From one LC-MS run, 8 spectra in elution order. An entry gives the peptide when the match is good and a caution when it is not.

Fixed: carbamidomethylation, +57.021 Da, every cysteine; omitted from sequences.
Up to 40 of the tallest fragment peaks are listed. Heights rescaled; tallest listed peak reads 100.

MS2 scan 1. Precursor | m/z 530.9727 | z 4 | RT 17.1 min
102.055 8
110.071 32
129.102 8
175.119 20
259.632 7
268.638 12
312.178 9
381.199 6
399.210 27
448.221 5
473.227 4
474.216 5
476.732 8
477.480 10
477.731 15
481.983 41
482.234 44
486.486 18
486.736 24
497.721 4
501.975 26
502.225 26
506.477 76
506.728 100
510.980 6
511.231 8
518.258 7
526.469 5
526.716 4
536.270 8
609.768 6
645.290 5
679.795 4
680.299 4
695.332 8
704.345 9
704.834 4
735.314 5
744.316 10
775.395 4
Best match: ERAPS[Phospho]ERSGPAAS[Phospho]EHSHR
Estimated confidence: 55%
Alternative assignments: ERAPSERS[Phospho]GPAAS[Phospho]EHSHR (prob. 45%)
Measured neutral mass: 2119.862 Da
Assigned peaks, assuming the first: 175.119 y1 +R; 312.178 y2 +H; 399.210 y3 +S; 536.270 y4 +H; 268.638 y4²⁺; 609.768 b11²⁺; 645.290 b12²⁺ +A; 381.199 y3-H2O; 518.258 y4-H2O; 259.632 y4-H2O²⁺; 448.221 b8-H3PO4²⁺; 476.732 b9-H3PO4²⁺; 679.795 b13-H3PO4²⁺; 744.316 b14-H3PO4²⁺; 102.055 a1; 506.477 p-H3PO4⁴⁺; 526.469 p-H2O⁴⁺; 526.716 p-NH3⁴⁺; 110.071 immonium H; 506.728 p-H3PO4⁴⁺+i; 680.299 b13-H3PO4²⁺+i

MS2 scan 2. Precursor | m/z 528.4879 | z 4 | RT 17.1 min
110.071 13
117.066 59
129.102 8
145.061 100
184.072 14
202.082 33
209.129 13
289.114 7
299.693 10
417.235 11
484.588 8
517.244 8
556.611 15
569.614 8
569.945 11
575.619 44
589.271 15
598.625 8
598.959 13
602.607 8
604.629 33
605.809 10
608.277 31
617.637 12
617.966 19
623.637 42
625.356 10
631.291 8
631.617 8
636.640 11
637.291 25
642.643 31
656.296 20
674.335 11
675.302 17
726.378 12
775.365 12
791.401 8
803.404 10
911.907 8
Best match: SGGSGSESDHTTRSS[Phospho]LRGPR
Estimated confidence: 30%
Alternative assignments: SGGSGSESDHTTRS[Phospho]SLRGPR (prob. 20%); SGGSGSESDHT[Phospho]TRSSLRGPR (prob. 20%); SGGSGSESDHTT[Phospho]RSSLRGPR (prob. 15%)
Measured neutral mass: 2109.922 Da
Assigned peaks, assuming the first: 299.693 y5²⁺; 605.809 y10²⁺; 674.335 y11²⁺ +H; 775.365 y13²⁺ +SD; 517.244 y13³⁺; 589.271 y15³⁺ +SE; 911.907 y16²⁺ +G; 608.277 y16³⁺; 637.291 y17³⁺ +S; 656.296 y18³⁺ +G; 675.302 y19³⁺ +G; 145.061 b2 +SG; 202.082 b3 +G; 289.114 b4 +S; 726.378 y13-H3PO4²⁺; 184.072 b3-H2O; 117.066 a2; 110.071 immonium H

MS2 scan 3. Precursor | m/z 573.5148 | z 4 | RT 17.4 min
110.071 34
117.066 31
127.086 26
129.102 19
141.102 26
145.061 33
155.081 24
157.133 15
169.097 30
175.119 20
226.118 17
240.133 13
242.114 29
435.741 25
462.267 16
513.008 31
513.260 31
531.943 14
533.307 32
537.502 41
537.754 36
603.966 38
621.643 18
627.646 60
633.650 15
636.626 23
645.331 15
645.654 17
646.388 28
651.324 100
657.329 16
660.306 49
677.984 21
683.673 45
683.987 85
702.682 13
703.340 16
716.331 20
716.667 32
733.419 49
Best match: SGPAAS[Phospho]EHSHRSHHSLASSLR
Estimated confidence: 45%
Alternative assignments: SGPAASEHS[Phospho]HRSHHSLASSLR (prob. 30%); SGPAASEHSHRS[Phospho]HHSLASSLR (prob. 20%)
Measured neutral mass: 2290.030 Da
Assigned peaks, assuming the first: 175.119 y1 +R; 462.267 y4 +SSL; 533.307 y5 +A; 646.388 y6 +L; 733.419 y7 +S; 435.741 y8²⁺ +H; 636.626 y16³⁺; 660.306 y17³⁺ +A; 683.987 y18³⁺ +A; 716.331 y19³⁺ +P; 537.502 y19⁴⁺; 145.061 b2 +SG; 242.114 b3 +P; 117.066 a2; 226.118 internal GPA; 240.133 internal PAA; 110.071 immonium H; 537.754 y19⁴⁺+i; 716.667 y19³⁺+i

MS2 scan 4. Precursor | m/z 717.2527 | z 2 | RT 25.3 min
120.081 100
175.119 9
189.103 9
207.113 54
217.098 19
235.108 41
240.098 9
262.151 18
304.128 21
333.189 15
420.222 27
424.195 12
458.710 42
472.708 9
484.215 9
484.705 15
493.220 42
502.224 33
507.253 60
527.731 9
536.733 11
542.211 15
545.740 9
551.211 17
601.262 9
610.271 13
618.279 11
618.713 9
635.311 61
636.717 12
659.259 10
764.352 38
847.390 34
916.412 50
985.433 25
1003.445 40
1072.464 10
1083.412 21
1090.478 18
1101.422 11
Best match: FSS[Phospho]ST[Phospho]EQSSASR
Estimated confidence: 55%
Alternative assignments: FSSS[Phospho]T[Phospho]EQSSASR (prob. 30%); FSS[Phospho]S[Phospho]TEQSSASR (prob. 10%)
Measured neutral mass: 1432.491 Da
Assigned peaks, assuming the first: 175.119 y1 +R; 262.151 y2 +S; 333.189 y3 +A; 420.222 y4 +S; 507.253 y5 +S; 635.311 y6 +Q; 764.352 y7 +E; 235.108 b2 +FS; 618.279 y6-NH3; 847.390 y8-H3PO4; 424.195 y8-H3PO4²⁺; 1101.422 y10-H3PO4; 551.211 y10-H3PO4²⁺; 217.098 b2-H2O; 304.128 b3-H3PO4; 207.113 a2; 120.081 immonium F

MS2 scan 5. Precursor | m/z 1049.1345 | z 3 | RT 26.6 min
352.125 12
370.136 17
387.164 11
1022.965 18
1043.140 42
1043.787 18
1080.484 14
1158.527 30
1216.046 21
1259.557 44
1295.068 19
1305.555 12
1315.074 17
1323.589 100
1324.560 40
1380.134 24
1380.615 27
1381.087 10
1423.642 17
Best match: QGNSLGASDGVDNTVRPGDQGSSSQPNSEER
Estimated confidence: 90%
Alternative assignments: none in contention
Molecular formula: C122H197N43O55 | Measured neutral mass: 3144.382 Da
Assigned peaks: 1305.555 y12; 1022.965 y19²⁺; 1080.484 y20²⁺ +D; 1158.527 y22²⁺ +GV; 1216.046 y23²⁺ +D; 1259.557 y24²⁺ +S; 1295.068 y25²⁺ +A; 1323.589 y26²⁺ +G; 1380.134 y27²⁺ +L; 1423.642 y28²⁺ +S; 387.164 b4; 1315.074 y26-NH3²⁺; 370.136 b4-NH3; 1043.140 p-H2O³⁺

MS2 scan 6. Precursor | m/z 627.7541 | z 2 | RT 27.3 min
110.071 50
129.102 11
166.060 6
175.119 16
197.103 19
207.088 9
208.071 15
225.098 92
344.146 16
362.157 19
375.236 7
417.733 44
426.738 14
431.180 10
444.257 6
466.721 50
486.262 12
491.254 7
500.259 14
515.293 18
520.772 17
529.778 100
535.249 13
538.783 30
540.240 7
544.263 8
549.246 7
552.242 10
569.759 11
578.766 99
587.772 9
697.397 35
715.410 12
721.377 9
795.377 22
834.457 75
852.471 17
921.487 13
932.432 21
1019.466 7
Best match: SHHS[Phospho]LAS[Phospho]SLR
Estimated confidence: 95%
Alternative assignments: SHHS[Phospho]LASS[Phospho]LR (prob. 5%)
Molecular formula: C45H77N17O21P2 | Measured neutral mass: 1253.494 Da
Assigned peaks, assuming the first: 175.119 y1 +R; 375.236 y3 +SL; 225.098 b2 +SH; 362.157 b3 +H; 444.257 y4-H3PO4; 515.293 y5-H3PO4; 795.377 y7-H3PO4; 932.432 y8-H3PO4; 466.721 y8-H3PO4²⁺; 535.249 y9-H3PO4²⁺; 207.088 b2-H2O; 344.146 b3-H2O; 431.180 b4-H3PO4; 544.263 b5-H3PO4; 197.103 a2; 578.766 p-H3PO4²⁺; 110.071 immonium H

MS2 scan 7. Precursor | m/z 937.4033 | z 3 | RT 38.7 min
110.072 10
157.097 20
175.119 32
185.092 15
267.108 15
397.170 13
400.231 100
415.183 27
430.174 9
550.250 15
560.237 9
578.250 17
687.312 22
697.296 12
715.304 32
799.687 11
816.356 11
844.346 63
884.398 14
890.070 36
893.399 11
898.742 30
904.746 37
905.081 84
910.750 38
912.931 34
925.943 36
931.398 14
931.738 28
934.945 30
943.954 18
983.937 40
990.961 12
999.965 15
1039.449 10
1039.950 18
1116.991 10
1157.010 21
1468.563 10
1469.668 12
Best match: SPTEYHEPVY[Phospho]ANPFYRPTT[Phospho]PQR
Estimated confidence: 35%
Alternative assignments: SPTEYHEPVYANPFY[Phospho]RPTT[Phospho]PQR (prob. 25%); SPTEYHEPVYANPFYRPT[Phospho]T[Phospho]PQR (prob. 15%); SPTEYHEPVY[Phospho]ANPFYRPT[Phospho]TPQR (prob. 5%)
Measured neutral mass: 2809.188 Da
Assigned peaks, assuming the first: 175.119 y1 +R; 400.231 y3 +PQ; 983.937 y15²⁺; 1116.991 y17²⁺ +HE; 185.092 b2 +SP; 415.183 b4 +TE; 578.250 b5 +Y; 715.304 b6 +H; 844.346 b7 +E; 1468.563 b12; 934.945 y15-H3PO4²⁺; 1039.449 y16-H2O²⁺; 1039.950 y16-NH3²⁺; 397.170 b4-H2O; 560.237 b5-H2O; 697.296 b6-H2O; 1157.010 b19-H3PO4²⁺; 157.097 a2; 550.250 a5; 687.312 a6; 816.356 a7; 904.746 p-H3PO4³⁺; 931.398 p-H2O³⁺; 931.738 p-NH3³⁺; 267.108 internal HE; 430.174 internal EYH; 110.072 immonium H; 905.081 p-H3PO4³⁺+i

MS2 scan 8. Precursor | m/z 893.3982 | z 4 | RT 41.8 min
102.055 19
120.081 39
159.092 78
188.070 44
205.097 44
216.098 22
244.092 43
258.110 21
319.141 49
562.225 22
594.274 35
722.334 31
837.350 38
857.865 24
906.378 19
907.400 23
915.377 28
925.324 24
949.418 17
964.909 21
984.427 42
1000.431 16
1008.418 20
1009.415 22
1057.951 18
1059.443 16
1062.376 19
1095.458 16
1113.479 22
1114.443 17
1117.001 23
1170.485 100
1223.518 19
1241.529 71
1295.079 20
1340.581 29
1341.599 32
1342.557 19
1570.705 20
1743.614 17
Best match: not identified
Measured neutral mass: 3569.564 Da

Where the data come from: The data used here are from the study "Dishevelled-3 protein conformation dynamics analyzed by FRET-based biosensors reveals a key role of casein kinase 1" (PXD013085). Sample: Homo sapiens. Sample conditions: strain: HEK293; material: immunoprecipitated FLAG-DVL3 gel band from cells; genotype: FLAG-DVL3 overexpression; extract: TiO2 phosphopeptide enrichment; method: nanoLC-MS/MS DDA HCD, 65 min gradient. Protease used: trypsin. Dissociation method: HCD.